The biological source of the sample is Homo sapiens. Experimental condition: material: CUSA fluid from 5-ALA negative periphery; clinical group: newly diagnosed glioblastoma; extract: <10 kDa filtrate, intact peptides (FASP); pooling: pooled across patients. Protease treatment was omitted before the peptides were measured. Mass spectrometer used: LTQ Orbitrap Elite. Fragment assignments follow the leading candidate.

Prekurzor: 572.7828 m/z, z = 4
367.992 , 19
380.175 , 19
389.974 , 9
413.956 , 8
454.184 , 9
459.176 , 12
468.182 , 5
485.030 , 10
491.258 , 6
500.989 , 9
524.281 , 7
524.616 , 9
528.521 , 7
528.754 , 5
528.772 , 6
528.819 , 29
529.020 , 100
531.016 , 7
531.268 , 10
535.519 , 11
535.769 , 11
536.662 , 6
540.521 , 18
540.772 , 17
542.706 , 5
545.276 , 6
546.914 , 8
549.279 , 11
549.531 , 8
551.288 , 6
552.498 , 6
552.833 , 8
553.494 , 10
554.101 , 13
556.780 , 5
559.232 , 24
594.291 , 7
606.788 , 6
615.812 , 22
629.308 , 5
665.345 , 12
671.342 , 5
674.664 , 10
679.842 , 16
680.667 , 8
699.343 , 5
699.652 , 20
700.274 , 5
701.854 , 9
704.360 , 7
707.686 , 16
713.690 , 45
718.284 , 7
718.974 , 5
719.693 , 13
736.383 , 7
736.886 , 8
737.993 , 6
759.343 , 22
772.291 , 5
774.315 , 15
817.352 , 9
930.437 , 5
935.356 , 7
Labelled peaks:
491.258 y12^3
524.281 y13^3
524.616 y13^3 13C
540.521 y18^4
540.772 y18^4 13C
594.291 b10^2
606.788 y10-H2O^2
629.308 y5
679.842 y11^2
680.667 b17^3
700.274 b6-H2O
701.854 b12^2
713.690 b18^3
718.284 b6
736.383 y12^2
736.886 y12^2 13C
817.352 b7
930.437 b8
Suggested sequence: EMRDGEVIKESKQEHKDVM
Confidence: probable, 90%
PTMs: none
Formula: C94H158N28O34S2
Mass error: +3.7 ppm
Share of listed intensity explained: 25%
Protein match: Glial fibrillary acidic protein (GFAP, P14136)
Species: Homo sapiens
Order not shown by the fragments: M2-E6, K9-E10, S11-K12, Q13-E14, H15-D17